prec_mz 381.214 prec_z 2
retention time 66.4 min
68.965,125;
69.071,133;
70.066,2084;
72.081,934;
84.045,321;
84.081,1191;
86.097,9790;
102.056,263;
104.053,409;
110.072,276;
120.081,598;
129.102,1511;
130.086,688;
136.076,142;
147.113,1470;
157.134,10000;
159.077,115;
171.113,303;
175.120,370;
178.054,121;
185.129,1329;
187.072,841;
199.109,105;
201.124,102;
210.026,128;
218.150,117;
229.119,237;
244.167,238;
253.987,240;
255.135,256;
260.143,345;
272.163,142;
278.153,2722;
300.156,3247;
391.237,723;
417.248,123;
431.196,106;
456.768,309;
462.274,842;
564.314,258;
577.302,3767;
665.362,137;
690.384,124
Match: AIDALMK - 0.99
Calculated monoisotopic mass: 760.4153 Da
Bond coverage: 6 of 6
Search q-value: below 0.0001
Protein match: Translocation protein SEC62 (Trp1, Q24559)
Protein's organism: Drosophila melanogaster
Observed mass: 760.413 Da
Residues the ladder does not order: none
Peak identities: 157.134 a2, 86.097 immonium L/I, 577.302 y5, 300.156 b3, 278.153 y2, 129.102 y1-H2O, 147.113 y1, 185.129 b2, 84.081 immonium K-NH3, 462.274 y4, 187.072 int(DA), 391.237 y3, 130.086 y1-NH3, 104.053 immonium M, 260.143 y2-H2O, 229.119 int(ID), 272.163 a3, 690.384 y6, 159.077 int(DA-CO), 431.196 int(DALM), 201.124 int(ID-CO)

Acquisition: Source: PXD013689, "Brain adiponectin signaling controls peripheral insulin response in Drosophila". Sample organism: Drosophila melanogaster. The sample: material: whole larvae lysate; extract: anti-Myc immunoprecipitation. Enzyme: trypsin. Spectra were acquired on Q Exactive.